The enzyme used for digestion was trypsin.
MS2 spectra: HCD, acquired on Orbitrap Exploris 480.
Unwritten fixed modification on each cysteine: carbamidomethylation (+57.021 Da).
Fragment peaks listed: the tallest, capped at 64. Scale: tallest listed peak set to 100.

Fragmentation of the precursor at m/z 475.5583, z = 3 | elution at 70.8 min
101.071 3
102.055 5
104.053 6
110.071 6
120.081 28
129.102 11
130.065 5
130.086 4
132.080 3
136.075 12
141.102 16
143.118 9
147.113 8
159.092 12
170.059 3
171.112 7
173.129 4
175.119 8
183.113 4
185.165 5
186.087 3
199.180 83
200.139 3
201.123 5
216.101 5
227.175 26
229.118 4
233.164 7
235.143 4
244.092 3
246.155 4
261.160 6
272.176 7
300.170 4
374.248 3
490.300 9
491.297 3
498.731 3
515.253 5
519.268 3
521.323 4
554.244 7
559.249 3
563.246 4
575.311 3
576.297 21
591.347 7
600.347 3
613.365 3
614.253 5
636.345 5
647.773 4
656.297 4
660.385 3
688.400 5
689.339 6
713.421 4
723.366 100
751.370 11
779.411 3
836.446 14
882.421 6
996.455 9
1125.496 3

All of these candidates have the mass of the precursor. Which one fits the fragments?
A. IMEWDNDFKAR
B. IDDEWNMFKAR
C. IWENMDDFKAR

C, that is, IWENMDDFKAR.

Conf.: 99%
Peak identities: immonium E 102.055 | immonium M 104.053 | immonium F 120.081 | immonium W 159.092 | y1 175.119 | y2 246.155 | y4++ 261.160 | a2 272.176 | b2 300.170 | y3 374.248 | y8++ 498.731 | y4 521.323 | y9-H2O++ 554.244 | y9++ 563.246 | y5 636.345 | y10-NH3++ 647.773 | y10++ 656.297 | y6 751.370 | y7 882.421 | y8 996.455 | y9 1125.496